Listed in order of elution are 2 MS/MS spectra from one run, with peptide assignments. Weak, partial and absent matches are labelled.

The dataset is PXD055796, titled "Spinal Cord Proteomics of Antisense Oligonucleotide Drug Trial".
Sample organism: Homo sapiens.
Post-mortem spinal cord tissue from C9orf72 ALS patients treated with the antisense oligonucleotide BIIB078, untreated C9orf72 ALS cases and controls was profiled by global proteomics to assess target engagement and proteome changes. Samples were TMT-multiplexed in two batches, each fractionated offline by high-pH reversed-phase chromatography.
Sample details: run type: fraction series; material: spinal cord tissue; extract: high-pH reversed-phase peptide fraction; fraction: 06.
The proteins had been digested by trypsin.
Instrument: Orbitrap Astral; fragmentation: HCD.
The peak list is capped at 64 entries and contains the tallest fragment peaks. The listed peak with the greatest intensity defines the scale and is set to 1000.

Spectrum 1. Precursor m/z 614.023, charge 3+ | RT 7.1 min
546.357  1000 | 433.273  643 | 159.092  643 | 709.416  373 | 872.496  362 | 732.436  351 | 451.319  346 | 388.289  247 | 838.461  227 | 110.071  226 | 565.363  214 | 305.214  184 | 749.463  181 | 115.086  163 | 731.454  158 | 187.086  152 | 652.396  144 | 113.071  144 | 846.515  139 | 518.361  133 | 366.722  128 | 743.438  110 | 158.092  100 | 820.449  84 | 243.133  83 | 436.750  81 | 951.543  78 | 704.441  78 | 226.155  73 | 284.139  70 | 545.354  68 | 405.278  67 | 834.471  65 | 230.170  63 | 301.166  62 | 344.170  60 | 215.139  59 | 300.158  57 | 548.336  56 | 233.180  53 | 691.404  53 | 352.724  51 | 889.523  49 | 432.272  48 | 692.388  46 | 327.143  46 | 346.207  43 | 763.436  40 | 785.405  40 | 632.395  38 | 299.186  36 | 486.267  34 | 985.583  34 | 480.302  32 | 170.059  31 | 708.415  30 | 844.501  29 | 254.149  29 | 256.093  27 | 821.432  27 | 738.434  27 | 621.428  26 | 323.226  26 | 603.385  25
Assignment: [TMTpro]-QIWRIEGSNK[TMTpro] via the M+1 peak
Confidence: fair, 75%
Next best: [TMTpro]-Q[Deamidated]IWRIEGSNK[TMTpro] (speculative, 15%)
Either deamidation, or the instrument picked a heavier isotope.
Peak labels for the first candidate: 159.092 W immonium, 215.139 int. IE-CO, 243.133 int. IE, 300.158 int. IEG, 305.214 tag ion, 346.207 y4-H2O++, 405.278 a1, 433.273 b1, 451.319 y1, 518.361 a2, 546.357 b2, 548.336 y2-NH3, 565.363 y2, 652.396 y3, 691.404 y4-H2O, 692.388 y4-NH3, 704.441 a3, 709.416 y4, 732.436 b3, 820.449 y5-H2O, 821.432 y5-NH3, 838.461 y5, 951.543 y6

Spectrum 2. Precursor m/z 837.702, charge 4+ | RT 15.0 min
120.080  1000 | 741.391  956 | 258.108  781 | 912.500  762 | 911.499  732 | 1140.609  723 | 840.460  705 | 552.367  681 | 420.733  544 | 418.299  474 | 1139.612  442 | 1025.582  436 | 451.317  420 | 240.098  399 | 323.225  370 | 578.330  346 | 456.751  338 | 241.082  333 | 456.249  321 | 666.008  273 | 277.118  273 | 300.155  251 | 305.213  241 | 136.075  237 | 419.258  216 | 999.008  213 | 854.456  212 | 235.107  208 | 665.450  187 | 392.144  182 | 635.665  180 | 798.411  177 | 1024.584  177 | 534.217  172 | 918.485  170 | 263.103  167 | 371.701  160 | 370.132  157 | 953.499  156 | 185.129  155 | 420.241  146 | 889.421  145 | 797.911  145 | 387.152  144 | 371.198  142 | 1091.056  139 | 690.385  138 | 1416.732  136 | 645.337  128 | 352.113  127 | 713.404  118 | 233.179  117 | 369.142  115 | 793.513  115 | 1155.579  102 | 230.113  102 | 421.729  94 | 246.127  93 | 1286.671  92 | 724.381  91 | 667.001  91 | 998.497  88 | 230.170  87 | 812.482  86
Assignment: [TMTpro]-NPEEDGK[TMTpro]DTLQC[Carbamidomethyl]IAEMLQITK[TMTpro] via the M+2 peak
Confidence: good, 90%
Next best: -
Peak labels: 305.213 tag ion, 419.258 b1, 451.317 y1, 552.367 y2, 665.450 y3, 793.513 y4, 797.911 b9++, 798.411 b9++ M+1, 854.456 b10++, 889.421 b5, 918.485 b11++, 998.497 b12++